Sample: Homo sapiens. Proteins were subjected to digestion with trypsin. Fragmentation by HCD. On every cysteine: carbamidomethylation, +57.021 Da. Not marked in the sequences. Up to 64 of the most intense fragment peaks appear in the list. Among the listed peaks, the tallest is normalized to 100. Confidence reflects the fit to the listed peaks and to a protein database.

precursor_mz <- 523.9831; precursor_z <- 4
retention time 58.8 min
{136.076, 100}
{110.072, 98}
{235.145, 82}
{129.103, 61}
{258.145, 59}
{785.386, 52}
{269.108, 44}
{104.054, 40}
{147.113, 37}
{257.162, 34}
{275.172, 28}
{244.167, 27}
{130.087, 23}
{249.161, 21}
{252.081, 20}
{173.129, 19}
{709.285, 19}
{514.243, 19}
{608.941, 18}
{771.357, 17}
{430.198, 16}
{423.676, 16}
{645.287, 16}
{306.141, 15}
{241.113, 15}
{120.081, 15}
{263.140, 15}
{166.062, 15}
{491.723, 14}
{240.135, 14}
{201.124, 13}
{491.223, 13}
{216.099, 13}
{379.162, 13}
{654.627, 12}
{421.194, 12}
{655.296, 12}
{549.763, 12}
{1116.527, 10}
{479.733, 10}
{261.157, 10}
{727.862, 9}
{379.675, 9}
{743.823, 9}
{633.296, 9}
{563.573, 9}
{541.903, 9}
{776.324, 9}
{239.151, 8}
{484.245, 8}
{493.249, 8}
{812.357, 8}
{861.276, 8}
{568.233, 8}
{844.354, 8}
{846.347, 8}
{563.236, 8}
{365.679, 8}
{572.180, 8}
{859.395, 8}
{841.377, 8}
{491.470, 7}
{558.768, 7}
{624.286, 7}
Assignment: MHARDFTVSAMHGDM[Oxidation]DQK [near certain]
Mods: oxidation on M15; Formula: C85H133N27O29S3; Calculated mass: 2091.8925 Da; Cleavages seen: 11 of 17; Measured neutral mass: 2091.903 Da; Order not shown by the fragments: A3-D5, S9-A10, G13-D16
Labelled peaks:
104.05,immonium M
110.07,immonium H
120.08,immonium F
129.10,y1-H2O
130.09,y1-NH3
147.11,y1
173.13,TV-CO internal
201.12,TV internal
241.11,a2
257.16,y2-H2O
258.15,y2-NH3
269.11,b2
275.17,y2
306.14,b5^2
379.68,b6^2
421.19,b7-H2O^2
423.68,y7^2
430.20,b7^2
479.73,b8^2
491.22,y17^4
491.47,y17^4 iso1
491.72,y17^4 iso2
514.24,b9-H2O^2
549.76,b10-H2O^2
558.77,b10^2
568.23,y10^2
608.94,y16^3
624.29,b11^2
645.29,y6-CH4SO
654.63,y17^3
709.29,y6
841.38,b7-H2O
846.35,y7
859.40,b7
1116.53,b10